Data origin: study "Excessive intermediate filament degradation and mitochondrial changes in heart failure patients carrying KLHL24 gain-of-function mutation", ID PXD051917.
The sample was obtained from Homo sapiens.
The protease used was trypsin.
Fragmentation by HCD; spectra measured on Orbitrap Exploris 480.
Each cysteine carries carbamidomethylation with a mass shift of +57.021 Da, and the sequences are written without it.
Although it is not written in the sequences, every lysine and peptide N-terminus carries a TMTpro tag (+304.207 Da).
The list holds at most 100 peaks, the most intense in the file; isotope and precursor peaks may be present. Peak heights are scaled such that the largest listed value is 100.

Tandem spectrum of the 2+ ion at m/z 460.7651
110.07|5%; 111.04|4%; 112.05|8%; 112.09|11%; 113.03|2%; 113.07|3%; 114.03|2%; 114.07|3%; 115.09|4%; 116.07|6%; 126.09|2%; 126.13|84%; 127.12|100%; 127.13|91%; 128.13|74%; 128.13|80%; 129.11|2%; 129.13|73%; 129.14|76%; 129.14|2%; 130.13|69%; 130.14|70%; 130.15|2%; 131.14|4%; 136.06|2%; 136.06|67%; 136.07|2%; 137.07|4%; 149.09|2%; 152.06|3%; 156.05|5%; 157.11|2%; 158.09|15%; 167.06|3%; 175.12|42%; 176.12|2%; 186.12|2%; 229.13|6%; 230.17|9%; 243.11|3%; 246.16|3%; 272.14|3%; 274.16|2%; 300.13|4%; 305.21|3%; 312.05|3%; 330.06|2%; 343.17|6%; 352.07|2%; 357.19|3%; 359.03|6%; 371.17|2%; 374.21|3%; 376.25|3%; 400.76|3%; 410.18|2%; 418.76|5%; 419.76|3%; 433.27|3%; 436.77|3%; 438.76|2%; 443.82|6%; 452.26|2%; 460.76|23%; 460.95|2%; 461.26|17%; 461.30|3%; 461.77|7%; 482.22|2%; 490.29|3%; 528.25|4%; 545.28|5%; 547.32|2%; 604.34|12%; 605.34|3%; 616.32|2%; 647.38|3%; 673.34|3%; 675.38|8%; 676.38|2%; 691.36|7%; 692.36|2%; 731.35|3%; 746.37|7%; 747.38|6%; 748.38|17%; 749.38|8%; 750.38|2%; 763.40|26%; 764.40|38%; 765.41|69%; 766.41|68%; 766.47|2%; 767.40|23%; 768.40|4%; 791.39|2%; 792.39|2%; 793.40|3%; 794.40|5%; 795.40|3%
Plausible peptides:
- AGGGGAAR - confident, 99%
PTMs: only the fixed ones | Chemical formula: C31[13C]7H66N12[15N]2O12 | Calculated monoisotopic mass: 919.5160 Da | Intensity explained: 64% | Cleavages seen: 7 of 7 | Neutral mass: 919.516 Da | Residues whose order the peaks leave open: none
Marked peaks: 175.12 -> y1, 246.16 -> y2, 374.21 -> y4, 545.28 -> y7, 376.25 -> b1, 433.27 -> b2, 490.29 -> b3, 547.32 -> b4, 604.34 -> b5, 675.38 -> b6, 157.11 -> y1-H2O, 158.09 -> y1-NH3, 229.13 -> y2-NH3, 357.19 -> y4-NH3, 528.25 -> y7-NH3, 647.38 -> a6, 460.76 -> p^2, 243.11 -> internal-GGGA, 112.09 -> immonium R-NH3, 129.11 -> immonium R, 305.21 -> tag ion, 126.13 -> tag reporter, 127.12 -> tag reporter, 127.13 -> tag reporter, 128.13 -> tag reporter, 128.13 -> tag reporter, 129.13 -> tag reporter, 129.14 -> tag reporter, 129.14 -> tag reporter, 130.13 -> tag reporter, 130.14 -> tag reporter, 130.15 -> tag reporter, 131.14 -> tag reporter, 176.12 -> y1 iso1, 461.26 -> p^2 iso1, 461.77 -> p^2 iso2, 605.34 -> b5 iso1, 676.38 -> b6 iso1